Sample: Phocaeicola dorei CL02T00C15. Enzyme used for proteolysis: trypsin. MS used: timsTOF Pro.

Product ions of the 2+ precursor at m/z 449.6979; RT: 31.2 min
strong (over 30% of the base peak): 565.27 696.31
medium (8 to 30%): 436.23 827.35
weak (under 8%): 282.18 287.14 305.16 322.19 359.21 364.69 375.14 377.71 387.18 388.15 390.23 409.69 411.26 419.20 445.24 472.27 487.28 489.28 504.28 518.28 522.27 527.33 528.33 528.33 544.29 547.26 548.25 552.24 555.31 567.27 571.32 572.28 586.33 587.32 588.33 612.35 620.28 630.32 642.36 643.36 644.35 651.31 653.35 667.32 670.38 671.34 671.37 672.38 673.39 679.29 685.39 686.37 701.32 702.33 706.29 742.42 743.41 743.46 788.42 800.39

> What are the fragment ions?
| m/z | ion |
|---|---|
| 322.19 | y2 |
| 436.23 | y3 |
| 565.27 | y4 |
| 696.31 | y5 |
| 827.35 | y6 |
| 305.16 | y2-NH3 |
| 419.20 | y3-NH3 |
| 547.26 | y4-H2O |
| 548.25 | y4-NH3 |
| 679.29 | y5-NH3 |
| 375.14 | int MEN |

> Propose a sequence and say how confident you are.
* AMMENFR | almost certain, 99%